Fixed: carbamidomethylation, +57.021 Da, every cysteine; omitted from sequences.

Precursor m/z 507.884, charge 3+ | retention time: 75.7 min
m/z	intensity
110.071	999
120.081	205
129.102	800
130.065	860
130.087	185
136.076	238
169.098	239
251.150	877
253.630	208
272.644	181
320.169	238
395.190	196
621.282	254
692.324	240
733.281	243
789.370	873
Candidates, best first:
* HLS[Phospho]WEPANESGSK	0.99
Elemental formula: C62H93N18O25P
Bonds covered: 4 of 12
Species: Caenorhabditis elegans
Explained peaks:
110.071,Imm-H
129.102,y(1)-H2O
130.087,y(1)-NH3
169.098,int PA
251.150,b(2)
253.630,b(4)-H3PO4²⁺
320.169,b(3)-H3PO4
395.190,y(8)²⁺
621.282,y(6)
692.324,y(7)
789.370,y(8)

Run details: Source organism: Caenorhabditis elegans. Sample details: material: whole animals, neuronal proteins labelled by TurboID; genotype: pan-neuronal pkc-1(A160E) gain of function; pan-neuronal TurboID; time: young adult; extract: streptavidin-enriched proteins, phosphopeptides. The peptides come from proteins digested with trypsin. Peptides were fragmented with HCD and the spectra were recorded on Q Exactive HF.